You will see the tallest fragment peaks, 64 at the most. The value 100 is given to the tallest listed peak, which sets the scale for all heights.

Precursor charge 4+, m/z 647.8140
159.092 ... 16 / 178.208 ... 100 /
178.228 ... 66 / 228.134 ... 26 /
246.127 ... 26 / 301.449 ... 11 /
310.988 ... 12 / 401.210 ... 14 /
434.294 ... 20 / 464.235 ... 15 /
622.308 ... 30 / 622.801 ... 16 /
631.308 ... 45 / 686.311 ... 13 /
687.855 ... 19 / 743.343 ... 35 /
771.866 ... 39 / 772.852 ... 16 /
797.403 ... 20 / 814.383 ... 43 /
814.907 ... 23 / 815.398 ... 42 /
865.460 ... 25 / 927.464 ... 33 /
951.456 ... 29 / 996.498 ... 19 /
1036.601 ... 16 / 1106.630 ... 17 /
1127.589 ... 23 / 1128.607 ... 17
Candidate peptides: {"VQC(cam)LWC(cam)LSDGK(gg)TVLASDTHQR": "90%"}
Chemical formula: C108H174N34O36S2 | Calculated mass: 2587.2271 Da | Matched intensity: 31% | Cleavages seen: 7 of 20 | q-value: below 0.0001 | Protein: WD repeat-containing protein 26 (WDR26, Q9H7D7) | Location: 488-508 | Measured neutral mass: 2587.227 Da | Order not shown by the fragments: V1-Q2, C3-W5, C6-L7, S8-K11, T12-V13, S16-R21
Annotation: 814.383 -> y7+, 743.343 -> y6+, 927.464 -> y8+, 951.456 -> y16++, 228.134 -> b2+, 1127.589 -> y10+, 814.907 -> y14++, 159.092 -> immonium W, 772.852 -> b12-H2O++, 464.235 -> y8++

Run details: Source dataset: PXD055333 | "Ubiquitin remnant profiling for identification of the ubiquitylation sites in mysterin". The sample was taken from Homo sapiens. enzyme=trypsin. Setup: Orbitrap Fusion Lumos, HCD.